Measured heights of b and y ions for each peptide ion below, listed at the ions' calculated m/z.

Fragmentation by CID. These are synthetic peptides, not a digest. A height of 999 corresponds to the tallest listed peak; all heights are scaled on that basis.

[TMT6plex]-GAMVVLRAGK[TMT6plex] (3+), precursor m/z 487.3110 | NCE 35
188.642	30	y1 2+
287.192	50	b1
330.721	80	y4 2+
358.229	120	b2
376.276	120	y1
387.263	60	y5 2+
433.297	579	y2
436.798	60	y6 2+
478.799	110	b7 2+
489.269	150	b3
504.334	999	y3
514.318	60	b8 2+
542.829	30	b9 2+
551.852	350	y8 2+
587.371	130	y9 2+
588.338	729	b4
660.435	30	y4
687.406	729	b5
773.519	20	y5
800.490	150	b6
872.588	20	y6

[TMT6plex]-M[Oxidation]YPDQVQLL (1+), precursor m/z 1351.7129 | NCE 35
540.269	100	b2
752.349	400	b4
812.451	110	y7
880.407	220	b5
975.515	200	y8
979.476	360	b6
1107.534	480	b7
1220.618	999	b8

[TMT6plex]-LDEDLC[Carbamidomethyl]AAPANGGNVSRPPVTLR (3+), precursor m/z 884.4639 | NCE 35
343.254	87	b1
389.251	22	y3
419.767	11	y7 2+
458.281	369	b2
463.283	11	y8 2+
488.319	33	y4
512.817	22	y9 2+
585.372	22	y5
587.324	119	b3
598.349	22	y11 2+
626.860	65	y12 2+
682.425	521	y6
683.881	152	y13 2+
702.351	901	b4
719.400	22	y14 2+
767.926	391	y15 2+
803.445	130	y16 2+
815.435	195	b5
838.963	174	y17 2+
918.979	195	y18 2+
925.558	22	y8
975.465	999	b6
985.484	206	b17 2+
1024.626	65	y9
1033.034	261	y20 2+
1034.010	76	b18 2+
1046.503	239	b7
1097.555	608	y21 2+
1117.540	554	b8
1132.071	65	b20 2+
1155.069	380	y22 2+
1182.594	119	b21 2+
1214.592	11	b9
1239.136	195	b22 2+
1252.712	11	y12
1285.630	43	b10
1399.672	11	b11
1513.715	11	b13
1534.845	11	y15
1627.758	11	b14
1726.827	11	b15

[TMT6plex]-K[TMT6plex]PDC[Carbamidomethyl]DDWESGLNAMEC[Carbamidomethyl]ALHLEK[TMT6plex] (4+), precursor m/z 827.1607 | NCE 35
290.187	30	y5 3+
294.218	60	b1 2+
342.744	40	b2 2+
376.276	420	y1
378.234	370	y4 2+
400.258	619	b3 2+
434.776	60	y5 2+
453.904	20	y9 3+
470.295	40	y6 2+
477.583	10	y10 3+
480.273	50	b4 2+
505.318	719	y2
515.597	30	y11 3+
537.786	529	b5 2+
550.310	200	y7 2+
553.292	20	y12 3+
572.299	30	y13 3+
587.428	200	b1
595.300	989	b6 2+
601.309	40	y14 3+
614.831	70	y8 2+
618.402	959	y3
644.324	60	y15 3+
680.352	80	y9 2+
684.481	30	b2
688.339	240	b7 2+
706.350	70	y16 3+
715.870	140	y10 2+
744.692	120	y17 3+
752.861	500	b8 2+
755.461	999	y4
772.892	210	y11 2+
783.035	250	y18 3+
796.377	300	b9 2+
799.508	719	b3
836.378	20	y19 3+
857.945	110	y13 2+
868.545	260	y5
874.721	30	y20 3+
881.430	400	b11 2+
896.747	729	b19 3+
901.461	440	y14 2+
907.071	110	y21 3+
934.441	609	b20 3+
938.451	400	b12 2+
939.582	260	y6
959.538	90	b4
965.982	180	y15 2+
973.970	899	b13 2+
977.456	340	b21 3+
1039.490	360	b14 2+
1059.021	699	y16 2+
1074.565	70	b5
1099.613	150	y7
1104.011	280	b15 2+
1116.535	450	y17 2+
1174.048	90	y18 2+
1184.026	140	b16 2+
1189.592	100	b6
1219.545	500	b17 2+
1228.656	100	y8
1254.064	350	y19 2+
1276.087	340	b18 2+
1344.616	20	b19 2+
1359.696	110	y9
1375.672	20	b7
1430.733	30	y10
1465.680	10	b21 2+
1504.714	40	b8
1544.776	30	y11

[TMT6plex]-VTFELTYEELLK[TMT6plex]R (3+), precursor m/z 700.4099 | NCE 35
323.234	10	y3 2+
329.239	150	b1
379.776	290	y4 2+
430.286	90	b2
444.297	330	y5 2+
508.819	30	y6 2+
532.377	60	y2
577.355	90	b3
590.350	80	y7 2+
640.874	100	y8 2+
645.461	60	y3
706.397	210	b4
758.545	60	y4
761.938	100	y10 2+
819.481	180	b5
835.472	230	y11 2+
885.996	999	y12 2+
887.588	240	y5
920.529	220	b6
963.055	400	b12 2+
1016.630	70	y6
1083.592	50	b7
1179.693	60	y7
1212.635	130	b8
1280.741	40	y8
1341.678	120	b9
1393.825	20	y9
1454.762	20	b10
1567.846	20	b11

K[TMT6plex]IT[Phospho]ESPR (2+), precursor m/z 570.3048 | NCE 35
175.119	170	y1
244.627	20	y4 2+
272.172	420	y2
335.134	20	y5 2+
359.204	619	y3
391.676	90	y6 2+
434.723	90	b5 2+
471.349	290	b2
483.249	250	b6 2+
488.246	999	y4
652.363	120	b3
669.260	70	y5
781.406	290	b4
782.344	70	y6
868.438	290	b5
965.491	30	b6

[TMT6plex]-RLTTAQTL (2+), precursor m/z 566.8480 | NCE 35
233.150	160	y2
386.271	160	b1
450.777	999	b6 2+
499.355	80	b2
501.301	959	b7 2+
701.451	40	b4
772.488	200	b5
900.546	480	b6